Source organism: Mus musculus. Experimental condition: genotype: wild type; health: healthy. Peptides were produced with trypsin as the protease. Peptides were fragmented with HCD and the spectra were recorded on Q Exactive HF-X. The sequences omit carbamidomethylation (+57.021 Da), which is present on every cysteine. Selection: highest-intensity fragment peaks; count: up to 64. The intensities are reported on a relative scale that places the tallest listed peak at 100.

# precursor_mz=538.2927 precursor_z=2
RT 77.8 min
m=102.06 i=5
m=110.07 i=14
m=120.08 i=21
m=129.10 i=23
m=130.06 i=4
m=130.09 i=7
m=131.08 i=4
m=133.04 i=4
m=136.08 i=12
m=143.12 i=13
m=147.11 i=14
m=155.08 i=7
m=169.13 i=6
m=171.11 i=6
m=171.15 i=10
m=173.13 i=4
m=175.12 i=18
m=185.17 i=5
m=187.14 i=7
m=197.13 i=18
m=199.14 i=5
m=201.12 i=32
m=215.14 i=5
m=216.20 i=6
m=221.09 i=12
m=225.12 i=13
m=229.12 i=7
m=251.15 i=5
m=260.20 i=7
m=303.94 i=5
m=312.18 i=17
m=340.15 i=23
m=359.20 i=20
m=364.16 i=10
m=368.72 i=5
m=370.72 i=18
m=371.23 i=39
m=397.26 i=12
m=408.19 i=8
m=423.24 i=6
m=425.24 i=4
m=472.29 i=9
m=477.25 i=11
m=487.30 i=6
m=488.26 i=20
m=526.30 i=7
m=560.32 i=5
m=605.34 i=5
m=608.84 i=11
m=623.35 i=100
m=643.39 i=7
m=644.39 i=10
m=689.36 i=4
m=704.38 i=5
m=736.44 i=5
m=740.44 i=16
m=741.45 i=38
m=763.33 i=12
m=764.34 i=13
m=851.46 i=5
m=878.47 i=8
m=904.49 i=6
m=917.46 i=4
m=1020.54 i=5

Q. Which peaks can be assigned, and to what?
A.
y5: 623.35
b3: 340.15
y1-H2O: 129.10
a2: 197.13
y1: 147.11
immonium H: 110.07
b2: 225.12
y3: 397.26
internal LPEH: 477.25
internal PEH: 364.16
y4: 526.30
y2: 260.20
y1-NH3: 130.09
y6(2+): 368.72
y6: 736.44
immonium E: 102.06
y7: 851.46
y5-H2O: 605.34

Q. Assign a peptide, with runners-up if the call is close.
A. (pyro)-QLDLPEHLK 99%

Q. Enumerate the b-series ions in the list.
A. b2 and b3.

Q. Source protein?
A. Riboflavin kinase (Rfk, Q8CFV9), residues 129 to 137.

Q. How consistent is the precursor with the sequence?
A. The calculated m/z equals 538.2928; accordingly, the error equals -0.1 ppm.